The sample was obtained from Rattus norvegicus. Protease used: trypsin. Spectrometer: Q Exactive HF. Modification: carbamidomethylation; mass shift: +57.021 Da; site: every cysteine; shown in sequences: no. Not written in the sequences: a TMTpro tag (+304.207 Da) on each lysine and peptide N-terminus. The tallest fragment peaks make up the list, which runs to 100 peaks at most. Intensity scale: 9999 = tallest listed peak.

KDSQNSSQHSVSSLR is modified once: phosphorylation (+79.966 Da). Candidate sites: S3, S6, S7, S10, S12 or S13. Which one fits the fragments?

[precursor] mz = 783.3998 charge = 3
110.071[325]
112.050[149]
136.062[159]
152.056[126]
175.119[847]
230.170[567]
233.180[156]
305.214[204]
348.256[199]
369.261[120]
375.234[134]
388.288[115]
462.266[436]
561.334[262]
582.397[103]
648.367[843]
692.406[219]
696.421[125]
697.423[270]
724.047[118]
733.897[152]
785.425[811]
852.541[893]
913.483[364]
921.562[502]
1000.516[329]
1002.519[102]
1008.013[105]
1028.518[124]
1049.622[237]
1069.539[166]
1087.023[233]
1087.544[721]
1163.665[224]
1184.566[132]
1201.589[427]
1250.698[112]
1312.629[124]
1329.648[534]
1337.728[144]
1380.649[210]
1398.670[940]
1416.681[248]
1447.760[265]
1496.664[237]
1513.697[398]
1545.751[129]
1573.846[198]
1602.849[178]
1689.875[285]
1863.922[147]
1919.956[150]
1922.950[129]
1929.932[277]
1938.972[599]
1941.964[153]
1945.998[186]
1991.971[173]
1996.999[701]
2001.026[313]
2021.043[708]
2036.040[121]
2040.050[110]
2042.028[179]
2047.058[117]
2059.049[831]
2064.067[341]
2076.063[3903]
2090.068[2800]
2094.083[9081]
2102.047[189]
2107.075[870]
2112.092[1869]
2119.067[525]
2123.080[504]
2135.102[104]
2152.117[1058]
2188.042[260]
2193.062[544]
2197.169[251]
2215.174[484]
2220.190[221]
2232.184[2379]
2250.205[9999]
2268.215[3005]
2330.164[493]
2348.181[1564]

The position is S3, as in KDS(+79.97)QNSSQHSVSSLR. The signal assigned to y11 at 1201.589 and y12 at 1329.648 is compatible with S3 and not with S6. Placement on S3 fits y9 at 1000.516, y11 at 1201.589 and y12 at 1329.648; placement on S7 does not. Localization to S3 is in line with y6 at 648.367, y7 at 785.425 and y12 at 1329.648; localization to S10 is not.

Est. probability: 0.99
Explained peaks: y1 175.119, y3 375.234, y4 462.266, y5 561.334, y6 648.367, y7 785.425, y8 913.483, y9 1000.516, y10 1087.544, y11 1201.589, y12 1329.648, b1++ 369.261, b2 852.541, y10-H2O 1069.539, y11-NH3 1184.566, y12-NH3 1312.629, y13-H3PO4 1398.670, y14-H3PO4 1513.697, b3-H3PO4 921.562, b3-NH3 1002.519, b4-H3PO4 1049.622, b5-H3PO4 1163.665, b6-H3PO4 1250.698, b7-H3PO4 1337.728, b8-H2O 1545.751, b9-H3PO4 1602.849, b10-H3PO4 1689.875, precursor 2348.181, Imm-H 110.071, tag ion 305.214